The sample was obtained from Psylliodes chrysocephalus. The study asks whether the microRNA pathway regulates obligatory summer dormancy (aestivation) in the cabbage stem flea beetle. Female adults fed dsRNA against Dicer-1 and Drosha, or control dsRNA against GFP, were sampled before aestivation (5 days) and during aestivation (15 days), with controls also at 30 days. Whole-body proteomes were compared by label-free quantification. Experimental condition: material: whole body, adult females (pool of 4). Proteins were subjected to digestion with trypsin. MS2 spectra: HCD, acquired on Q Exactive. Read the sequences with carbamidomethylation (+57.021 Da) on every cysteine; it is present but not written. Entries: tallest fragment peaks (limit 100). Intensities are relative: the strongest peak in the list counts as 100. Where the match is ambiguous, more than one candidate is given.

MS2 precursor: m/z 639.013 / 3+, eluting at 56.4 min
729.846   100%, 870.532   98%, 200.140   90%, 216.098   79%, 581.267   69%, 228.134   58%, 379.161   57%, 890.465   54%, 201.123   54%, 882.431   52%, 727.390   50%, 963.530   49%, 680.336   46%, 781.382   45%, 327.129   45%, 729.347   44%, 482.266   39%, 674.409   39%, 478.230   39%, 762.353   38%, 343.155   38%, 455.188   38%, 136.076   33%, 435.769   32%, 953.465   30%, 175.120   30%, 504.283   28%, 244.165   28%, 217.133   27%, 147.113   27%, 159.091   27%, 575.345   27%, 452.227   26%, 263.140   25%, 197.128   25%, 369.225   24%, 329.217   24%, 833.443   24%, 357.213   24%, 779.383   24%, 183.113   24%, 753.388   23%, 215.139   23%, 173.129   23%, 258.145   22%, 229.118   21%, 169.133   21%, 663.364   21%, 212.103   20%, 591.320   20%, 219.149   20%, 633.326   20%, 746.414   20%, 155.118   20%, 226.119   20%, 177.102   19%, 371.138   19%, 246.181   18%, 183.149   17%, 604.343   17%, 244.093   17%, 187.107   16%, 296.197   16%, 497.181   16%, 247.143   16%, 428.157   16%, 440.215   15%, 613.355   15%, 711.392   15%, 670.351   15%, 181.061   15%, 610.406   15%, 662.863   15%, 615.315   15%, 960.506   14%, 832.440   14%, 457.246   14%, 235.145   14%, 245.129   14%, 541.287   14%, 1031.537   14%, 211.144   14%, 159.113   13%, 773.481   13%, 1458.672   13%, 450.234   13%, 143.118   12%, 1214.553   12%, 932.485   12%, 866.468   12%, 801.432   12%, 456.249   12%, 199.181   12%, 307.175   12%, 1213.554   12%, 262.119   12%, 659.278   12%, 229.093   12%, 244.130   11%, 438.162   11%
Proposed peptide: SQYVLPNDQPVVSLEVK - confident, 99%
Mods: none | Elemental formula: C86H139N21O28 | Bond coverage: 10 of 16 | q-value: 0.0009 | Protein match: Dipeptidyl peptidase 3 (PSYICH_LOCUS7963, A0A9P0CVY9) | Position in protein: 8-24 | Precursor neutral mass: 1914.017 Da
Annotation: 870.532 is y8, 216.098 is b2, 379.161 is b3, 327.129 is internal PND, 674.409 is y6, 478.230 is b4, 455.188 is internal PNDQ, 136.076 is imm. Y, 435.769 is y8^2, 504.283 is internal QYVL, 147.113 is y1, 575.345 is y5, 357.213 is y3-H2O, 663.364 is y12^2 M+1, 591.320 is b5, 246.181 is y2, 296.197 is internal PVV, 440.215 is internal LPND, 670.351 is b6-H2O, 662.863 is y12^2, 773.481 is y7, 450.234 is a4